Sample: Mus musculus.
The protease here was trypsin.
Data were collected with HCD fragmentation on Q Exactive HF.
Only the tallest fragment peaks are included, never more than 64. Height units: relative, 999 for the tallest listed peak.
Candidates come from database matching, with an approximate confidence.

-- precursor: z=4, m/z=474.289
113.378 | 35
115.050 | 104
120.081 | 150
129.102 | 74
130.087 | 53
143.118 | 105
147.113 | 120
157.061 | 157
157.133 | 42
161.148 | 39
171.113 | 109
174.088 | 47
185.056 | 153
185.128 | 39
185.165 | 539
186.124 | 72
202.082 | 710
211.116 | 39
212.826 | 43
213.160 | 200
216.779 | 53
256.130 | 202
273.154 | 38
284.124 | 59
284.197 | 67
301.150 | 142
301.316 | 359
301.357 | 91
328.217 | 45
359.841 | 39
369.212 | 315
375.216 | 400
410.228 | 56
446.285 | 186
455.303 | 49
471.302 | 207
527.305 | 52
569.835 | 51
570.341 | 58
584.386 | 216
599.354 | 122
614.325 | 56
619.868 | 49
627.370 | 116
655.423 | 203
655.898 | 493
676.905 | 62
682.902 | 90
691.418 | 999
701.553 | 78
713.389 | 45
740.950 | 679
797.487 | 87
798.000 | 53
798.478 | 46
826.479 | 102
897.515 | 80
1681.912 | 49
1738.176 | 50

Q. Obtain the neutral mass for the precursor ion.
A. Multiplying (m/z − 1.00728) by 4 gives a neutral mass of 1893.127 Da.

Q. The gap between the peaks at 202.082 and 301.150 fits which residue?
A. Between the peaks lies a gap of 99.068, matching valine (V), for which the residue mass is 99.068.

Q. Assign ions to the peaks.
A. 147.11 (y1+ +K), 471.30 (y4+ +ARP), 584.39 (y5+ +L), 655.42 (y6+ +A), 328.22 (y6++), 599.35 (y11++), 655.90 (y12++ +L), 691.42 (y13++ +A), 740.95 (y14++ +V), 797.49 (y15++ +I), 202.08 (b2+ +SN), 301.15 (b3+ +V), 129.10 (y1-H2O+), 130.09 (y1-NH3+), 682.90 (y13-NH3++), 185.06 (b2-NH3+), 284.12 (b3-NH3+), 174.09 (a2+), 273.15 (a3+), 143.12 (internal-VA-CO), 157.13 (internal-AL-CO), 171.11 (internal-VA), 185.13 (internal-AL), 185.17 (internal-VI-CO), 213.16 (internal-VI), 284.20 (internal-IVA)

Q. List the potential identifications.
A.
* SNVIVALARDSLALARPK - 99%

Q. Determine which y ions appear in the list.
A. y1, y4, y5, y6, y11, y12, y13, y14 and y15.

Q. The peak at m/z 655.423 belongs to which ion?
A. You are looking at y6+ at m/z 655.423, which corresponds to the last 6 residues (ALARPK), charge 1+.

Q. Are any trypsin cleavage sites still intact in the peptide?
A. 1, C-terminal to R9.

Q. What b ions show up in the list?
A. b2 and b3.